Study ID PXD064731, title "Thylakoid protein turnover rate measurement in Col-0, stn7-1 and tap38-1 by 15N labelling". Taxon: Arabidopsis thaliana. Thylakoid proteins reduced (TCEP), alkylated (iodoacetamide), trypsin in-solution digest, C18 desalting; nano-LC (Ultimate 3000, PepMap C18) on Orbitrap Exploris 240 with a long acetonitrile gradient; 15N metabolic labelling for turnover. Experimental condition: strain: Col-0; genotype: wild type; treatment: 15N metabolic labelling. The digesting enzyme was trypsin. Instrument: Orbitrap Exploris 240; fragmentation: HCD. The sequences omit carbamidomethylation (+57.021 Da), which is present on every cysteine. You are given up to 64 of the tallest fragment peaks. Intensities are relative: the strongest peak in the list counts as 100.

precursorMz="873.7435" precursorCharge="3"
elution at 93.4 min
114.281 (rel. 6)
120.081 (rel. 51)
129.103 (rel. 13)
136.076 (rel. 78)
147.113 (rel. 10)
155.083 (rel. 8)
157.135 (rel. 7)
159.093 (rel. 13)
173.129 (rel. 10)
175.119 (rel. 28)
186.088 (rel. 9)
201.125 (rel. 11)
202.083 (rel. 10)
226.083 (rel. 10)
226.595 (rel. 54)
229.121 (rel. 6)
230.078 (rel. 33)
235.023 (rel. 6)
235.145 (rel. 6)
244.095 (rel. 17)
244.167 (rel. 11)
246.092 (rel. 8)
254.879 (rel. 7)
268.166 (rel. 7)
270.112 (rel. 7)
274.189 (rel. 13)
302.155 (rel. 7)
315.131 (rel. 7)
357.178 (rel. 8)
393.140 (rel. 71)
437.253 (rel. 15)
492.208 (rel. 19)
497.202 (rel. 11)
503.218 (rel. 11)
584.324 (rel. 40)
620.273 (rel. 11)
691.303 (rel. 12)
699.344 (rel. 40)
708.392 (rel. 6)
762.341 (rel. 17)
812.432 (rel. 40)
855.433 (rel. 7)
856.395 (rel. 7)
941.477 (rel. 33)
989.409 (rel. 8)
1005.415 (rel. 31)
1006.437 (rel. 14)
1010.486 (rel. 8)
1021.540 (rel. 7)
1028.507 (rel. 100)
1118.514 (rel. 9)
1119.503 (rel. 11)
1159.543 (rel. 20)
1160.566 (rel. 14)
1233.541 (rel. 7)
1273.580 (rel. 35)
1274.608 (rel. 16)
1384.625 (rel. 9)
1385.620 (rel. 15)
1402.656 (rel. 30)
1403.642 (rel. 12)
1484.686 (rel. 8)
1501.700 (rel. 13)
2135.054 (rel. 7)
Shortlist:
* NDYVQAANELVENMSELDFYVR: 99%
Molecular formula: C114H171N29O40S
Error: +4.9 ppm
Backbone bonds with an ion: 19 of 21
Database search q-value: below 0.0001
Residues the ladder does not order: N1-D2, N8-E9
Annotation:
114.281 (rel. 6) ?
120.081 (rel. 51) immonium F
129.103 (rel. 13) ?
136.076 (rel. 78) immonium Y
147.113 (rel. 10) ?
155.083 (rel. 8) ?
157.135 (rel. 7) ?
159.093 (rel. 13) ?
173.129 (rel. 10) ?
175.119 (rel. 28) y(1)
186.088 (rel. 9) AN internal
201.125 (rel. 11) ?
202.083 (rel. 10) a(2)
226.083 (rel. 10) NE-H2O internal
226.595 (rel. 54) ?
229.121 (rel. 6) ?
230.078 (rel. 33) b(2)
235.023 (rel. 6) ?
235.145 (rel. 6) ?
244.095 (rel. 17) NE internal
244.167 (rel. 11) ?
246.092 (rel. 8) NM internal
254.879 (rel. 7) ?
268.166 (rel. 7) ?
270.112 (rel. 7) ?
274.189 (rel. 13) y(2)
302.155 (rel. 7) ?
315.131 (rel. 7) ANE internal
357.178 (rel. 8) NEL internal
393.140 (rel. 71) b(3)
437.253 (rel. 15) y(3)
492.208 (rel. 19) b(4)
497.202 (rel. 11) ?
503.218 (rel. 11) ?
584.324 (rel. 40) y(4)
620.273 (rel. 11) b(5)
691.303 (rel. 12) b(6)
699.344 (rel. 40) y(5)
708.392 (rel. 6) ?
762.341 (rel. 17) b(7)
812.432 (rel. 40) y(6)
855.433 (rel. 7) ?
856.395 (rel. 7) ?
941.477 (rel. 33) y(7)
989.409 (rel. 8) ?
1005.415 (rel. 31) b(9)
1006.437 (rel. 14) ?
1010.486 (rel. 8) y(8)-H2O
1021.540 (rel. 7) ?
1028.507 (rel. 100) y(8)
1118.514 (rel. 9) b(10)
1119.503 (rel. 11) ?
1159.543 (rel. 20) y(9)
1160.566 (rel. 14) ?
1233.541 (rel. 7) ?
1273.580 (rel. 35) y(10)
1274.608 (rel. 16) ?
1384.625 (rel. 9) y(11)-H2O
1385.620 (rel. 15) y(11)-NH3
1402.656 (rel. 30) y(11)
1403.642 (rel. 12) ?
1484.686 (rel. 8) y(12)-NH3
1501.700 (rel. 13) y(12)
2135.054 (rel. 7) ?